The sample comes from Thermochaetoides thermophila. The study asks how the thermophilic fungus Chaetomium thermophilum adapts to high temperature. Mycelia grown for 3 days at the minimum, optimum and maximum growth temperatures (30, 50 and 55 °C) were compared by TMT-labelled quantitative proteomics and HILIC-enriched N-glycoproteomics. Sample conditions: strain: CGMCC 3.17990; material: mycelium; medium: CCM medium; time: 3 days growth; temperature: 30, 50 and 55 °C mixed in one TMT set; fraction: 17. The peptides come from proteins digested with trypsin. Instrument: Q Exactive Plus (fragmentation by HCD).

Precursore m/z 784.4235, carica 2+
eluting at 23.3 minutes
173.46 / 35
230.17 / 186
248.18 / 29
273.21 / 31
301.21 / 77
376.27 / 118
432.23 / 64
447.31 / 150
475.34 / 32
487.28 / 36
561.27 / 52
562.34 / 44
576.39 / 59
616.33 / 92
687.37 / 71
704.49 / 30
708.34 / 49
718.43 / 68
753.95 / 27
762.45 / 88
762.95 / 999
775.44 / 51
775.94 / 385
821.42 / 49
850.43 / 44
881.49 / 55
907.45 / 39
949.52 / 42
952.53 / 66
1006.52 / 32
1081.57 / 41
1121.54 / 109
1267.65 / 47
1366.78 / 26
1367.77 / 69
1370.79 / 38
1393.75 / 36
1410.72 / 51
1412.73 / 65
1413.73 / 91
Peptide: (+229.16)-AWEAYGVDAK(+229.16) 90%
Modified residues: a TMT 6/10/11-plex tag on the N-terminus and a TMT 6/10/11-plex tag on K10; Chemical formula: C67[13C]8H112N14[15N]2O20; Calculated monoisotopic mass: 1566.8448 Da; Mass error: -7.9 ppm; Backbone bonds with an ion: 9 of 9; Source protein: 60S ribosomal protein L14-like protein (CTHT_0014490, G0S1R0); Location: 84-93; Organism: Chaetomium thermophilum; Order taken from the database: none
Ions assigned:
cleaved tag	230.17
a1	273.21
b1	301.21
y1	376.27
y2	447.31
b2	487.28
y3	562.34
b3	616.33
b4	687.37
y5	718.43
b5	850.43
y6	881.49
b6	907.45
y7	952.53
b7	1006.52
y8	1081.57
b8	1121.54
y9	1267.65